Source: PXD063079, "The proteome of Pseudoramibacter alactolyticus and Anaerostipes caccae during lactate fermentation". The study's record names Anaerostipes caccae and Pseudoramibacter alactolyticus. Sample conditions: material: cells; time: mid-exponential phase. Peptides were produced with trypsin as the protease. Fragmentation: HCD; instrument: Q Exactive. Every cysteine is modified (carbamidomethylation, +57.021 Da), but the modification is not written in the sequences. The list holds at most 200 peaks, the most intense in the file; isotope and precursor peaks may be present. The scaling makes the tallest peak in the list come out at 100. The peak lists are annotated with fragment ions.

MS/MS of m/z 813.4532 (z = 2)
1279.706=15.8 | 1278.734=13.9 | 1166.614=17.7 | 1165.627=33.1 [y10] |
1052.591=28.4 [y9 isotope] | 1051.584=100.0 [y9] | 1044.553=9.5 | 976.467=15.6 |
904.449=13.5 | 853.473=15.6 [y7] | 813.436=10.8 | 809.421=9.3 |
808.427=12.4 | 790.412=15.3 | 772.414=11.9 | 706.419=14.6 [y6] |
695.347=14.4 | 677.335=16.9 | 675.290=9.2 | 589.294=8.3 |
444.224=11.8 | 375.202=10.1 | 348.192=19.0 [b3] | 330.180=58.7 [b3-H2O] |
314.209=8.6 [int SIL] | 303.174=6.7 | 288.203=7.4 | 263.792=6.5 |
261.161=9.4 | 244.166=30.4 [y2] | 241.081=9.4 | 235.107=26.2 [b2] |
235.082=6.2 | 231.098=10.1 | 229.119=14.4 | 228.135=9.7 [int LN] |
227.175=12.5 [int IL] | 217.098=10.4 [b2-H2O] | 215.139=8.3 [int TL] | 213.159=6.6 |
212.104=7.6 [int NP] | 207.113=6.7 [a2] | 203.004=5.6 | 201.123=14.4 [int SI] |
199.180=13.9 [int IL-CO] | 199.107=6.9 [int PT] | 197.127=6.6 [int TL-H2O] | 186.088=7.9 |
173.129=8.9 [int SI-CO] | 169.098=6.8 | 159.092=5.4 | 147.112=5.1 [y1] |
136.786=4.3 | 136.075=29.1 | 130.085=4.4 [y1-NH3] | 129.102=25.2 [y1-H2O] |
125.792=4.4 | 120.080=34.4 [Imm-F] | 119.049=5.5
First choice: FSILNPTFTFTLPK
Assignment confidence: 99%
Formula: C80H120N16O20; Share of listed intensity explained: 58%; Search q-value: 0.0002; Taxon: Anaerostipes caccae